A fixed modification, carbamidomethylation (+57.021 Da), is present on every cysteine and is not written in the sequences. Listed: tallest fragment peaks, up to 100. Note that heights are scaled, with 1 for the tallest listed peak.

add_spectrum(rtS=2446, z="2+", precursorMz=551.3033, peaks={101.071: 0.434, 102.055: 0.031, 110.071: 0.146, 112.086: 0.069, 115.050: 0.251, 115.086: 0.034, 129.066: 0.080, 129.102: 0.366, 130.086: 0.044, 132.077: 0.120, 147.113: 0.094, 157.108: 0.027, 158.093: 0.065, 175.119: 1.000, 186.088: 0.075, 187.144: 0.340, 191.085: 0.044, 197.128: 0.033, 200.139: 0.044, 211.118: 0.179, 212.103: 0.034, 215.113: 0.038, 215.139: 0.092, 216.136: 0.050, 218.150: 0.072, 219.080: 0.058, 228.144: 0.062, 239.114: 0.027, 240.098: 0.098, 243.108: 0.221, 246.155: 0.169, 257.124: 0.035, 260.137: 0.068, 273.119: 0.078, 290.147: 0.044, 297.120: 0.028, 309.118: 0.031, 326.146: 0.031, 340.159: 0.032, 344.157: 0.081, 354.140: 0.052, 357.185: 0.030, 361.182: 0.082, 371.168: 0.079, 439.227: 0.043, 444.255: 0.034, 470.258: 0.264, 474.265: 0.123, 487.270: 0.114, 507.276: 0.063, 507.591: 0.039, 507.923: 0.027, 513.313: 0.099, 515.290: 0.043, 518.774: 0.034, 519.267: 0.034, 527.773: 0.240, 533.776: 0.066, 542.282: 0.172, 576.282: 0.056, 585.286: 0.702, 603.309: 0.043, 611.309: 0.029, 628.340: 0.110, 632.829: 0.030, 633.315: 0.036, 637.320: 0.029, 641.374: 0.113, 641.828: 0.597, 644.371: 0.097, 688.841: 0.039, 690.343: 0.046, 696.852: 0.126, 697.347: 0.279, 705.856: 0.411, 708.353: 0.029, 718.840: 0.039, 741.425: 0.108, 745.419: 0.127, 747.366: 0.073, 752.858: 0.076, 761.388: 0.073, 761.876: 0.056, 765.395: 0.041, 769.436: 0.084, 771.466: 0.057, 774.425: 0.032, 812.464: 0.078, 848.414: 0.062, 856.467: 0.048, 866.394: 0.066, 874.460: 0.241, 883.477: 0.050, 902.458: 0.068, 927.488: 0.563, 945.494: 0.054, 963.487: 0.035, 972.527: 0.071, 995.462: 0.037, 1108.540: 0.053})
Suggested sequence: ARETGILADR
Estimated probability: 0.99
Modified residues: none
Theoretical neutral mass: 1100.5938 Da
Mass error: -1.6 ppm
Explained intensity: 29%
Backbone bonds with an ion: 7 of 9
Residues the ladder does not order: A1-R2, G5-I6
Fragment ions: y1 = 175.119 | y2 = 290.147 | y3 = 361.182 | y4 = 474.265 | y6 = 644.371 | y7 = 745.419 | y8 = 874.460 | b2 = 228.144 | b3 = 357.185 | b6 = 628.340 | b7 = 741.425 | b8 = 812.464 | b9 = 927.488 | y1-H2O = 157.108 | y1-NH3 = 158.093 | y2-NH3 = 273.119 | y3-NH3 = 344.157 | y9-NH3^2+ = 507.276 | b2-NH3 = 211.118 | b3-NH3 = 340.159 | b6-NH3 = 611.309 | Imm-E = 102.055 | Imm-R-NH3 = 112.086
Probably co-isolated: TLSKDEQTGSEIDAR (3+), giving b2 = 215.139 | y2 = 246.155 | y5 = 603.309 | y6 = 690.343 | y7 = 747.366 | y8 = 848.414

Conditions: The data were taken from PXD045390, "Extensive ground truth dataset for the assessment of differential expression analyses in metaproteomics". The proteins had been digested by trypsin. Run on Orbitrap Exploris 480, fragmented with HCD.